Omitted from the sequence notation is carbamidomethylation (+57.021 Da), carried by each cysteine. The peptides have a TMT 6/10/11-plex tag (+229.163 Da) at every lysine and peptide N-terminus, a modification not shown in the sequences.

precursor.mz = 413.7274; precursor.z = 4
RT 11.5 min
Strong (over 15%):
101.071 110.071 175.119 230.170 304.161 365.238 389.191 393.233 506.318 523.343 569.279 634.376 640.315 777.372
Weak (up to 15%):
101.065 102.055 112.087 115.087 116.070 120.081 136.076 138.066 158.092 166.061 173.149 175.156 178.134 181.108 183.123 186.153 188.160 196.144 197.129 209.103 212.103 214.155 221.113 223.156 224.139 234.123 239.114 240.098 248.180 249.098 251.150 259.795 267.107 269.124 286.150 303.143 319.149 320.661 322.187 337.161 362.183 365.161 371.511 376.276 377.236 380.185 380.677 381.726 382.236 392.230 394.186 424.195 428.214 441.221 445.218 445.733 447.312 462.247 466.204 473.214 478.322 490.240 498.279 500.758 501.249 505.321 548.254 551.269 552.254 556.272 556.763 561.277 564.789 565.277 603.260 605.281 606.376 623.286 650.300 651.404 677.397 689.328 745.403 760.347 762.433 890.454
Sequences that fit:
* YLQQLHAQHER, near certain, 99%
PTMs: only the fixed ones
Calculated mass: 1650.8793 Da
Error: +0.7 ppm
Cleavages seen: 10 of 10
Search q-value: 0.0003
Protein match: Deoxyguanosine kinase (DGUOK, A0A8V0ZF03)
Taxon: Gallus gallus
Measured neutral mass: 1650.880 Da
Peak annotations: 101.071 [imm. Q], 102.055 [imm. E], 110.071 [imm. H], 112.087 [imm. R-NH3], 136.076 [imm. Y], 158.092 [y1-NH3+], 175.119 [y1+], 181.108 [int. HA-CO], 209.103 [int. HA], 221.113 [y3++], 223.156 [int. LH-CO], 230.170 [whole tag], 239.114 [int. HE-CO], 249.098 [int. HE-H2O], 251.150 [int. LH], 259.795 [y6+++], 267.107 [int. HE], 286.150 [y2-H2O+], 304.161 [y2+], 320.661 [y5++], 322.187 [int. LHA], 337.161 [int. HAQ], 365.238 [a1+], 380.185 [y6-H2O++], 380.677 [y6-NH3++], 389.191 [y6++], 393.233 [b1+], 424.195 [y3-NH3+], 441.221 [y3+], 445.733 [y7++], 466.204 [int. AQHE], 478.322 [a2+], 498.279 [b6-NH3++], 500.758 [y8-H2O++], 501.249 [y8-NH3++], 506.318 [b2+], 551.269 [y4-H2O+], 552.254 [y4-NH3+], 564.789 [y9-H2O++], 565.277 [y9-NH3++], 569.279 [y4+], 606.376 [a3+], 623.286 [y5-NH3+], 634.376 [b3+], 640.315 [y5+], 745.403 [b4-NH3+], 760.347 [y6-NH3+], 762.433 [b4+], 777.372 [y6+], 890.454 [y7+]

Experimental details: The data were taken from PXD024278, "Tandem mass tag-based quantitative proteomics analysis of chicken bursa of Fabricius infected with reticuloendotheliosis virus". The sample is from Gallus gallus. Bursa ground in liquid nitrogen, TCA/acetone precipitation, SDS lysis, trypsin digestion, TMT labelling and pooling, high-pH reversed-phase fractionation into 6 fractions; nanoLC (EASY-nLC 1000) Q Exactive Plus DDA. The sample was digested using trypsin. Instrument: Q Exactive Plus (fragmentation by HCD).